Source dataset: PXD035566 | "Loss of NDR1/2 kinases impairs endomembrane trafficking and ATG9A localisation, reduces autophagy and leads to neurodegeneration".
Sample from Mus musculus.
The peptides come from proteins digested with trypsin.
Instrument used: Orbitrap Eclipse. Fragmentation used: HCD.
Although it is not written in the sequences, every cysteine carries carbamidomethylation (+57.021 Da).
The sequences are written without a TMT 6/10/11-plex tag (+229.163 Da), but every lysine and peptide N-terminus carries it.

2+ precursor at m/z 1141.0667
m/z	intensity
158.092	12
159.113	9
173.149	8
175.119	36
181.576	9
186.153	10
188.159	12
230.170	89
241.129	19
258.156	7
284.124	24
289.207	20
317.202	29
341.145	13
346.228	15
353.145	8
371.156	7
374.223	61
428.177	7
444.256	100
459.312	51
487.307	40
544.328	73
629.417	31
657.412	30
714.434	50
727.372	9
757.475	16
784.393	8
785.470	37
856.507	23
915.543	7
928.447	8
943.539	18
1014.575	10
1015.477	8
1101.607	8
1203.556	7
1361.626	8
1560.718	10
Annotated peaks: y1 +R = 175.12, b1 +S = 317.20, b2 +G = 374.22, b3 +L = 487.31, b4 +G = 544.33, b5 +L = 657.41, b6 +G = 714.43, b7 +A = 785.47, b8 +A = 856.51, b9 +S = 943.54, b10 +A = 1014.58, b11 +S = 1101.61, y1-NH3 = 158.09, y2-CH4SO = 258.16, y4-CH4SO = 444.26, y7-CH4SO = 727.37, y8-CH4SO = 784.39, y10-CH4SO = 928.45, y11-CH4SO = 1015.48, y13-CH4SO = 1203.56, y15-CH4SO = 1361.63, y18-CH4SO = 1560.72, a1 = 289.21, a2 = 346.23, a3 = 459.31, a5 = 629.42, a7 = 757.48, a9 = 915.54, int(PAD) = 284.12, int(GPAD) = 341.15, int(PADS) = 371.16, whole tag = 230.17
Call: SGLGLGAASASTSGSGPADSVM[Oxidation]R [0.99]
Mass error: -1.3 ppm
Explained intensity: 91%
Backbone bonds with an ion: 12 of 22
Residues whose order the peaks leave open: T12-M22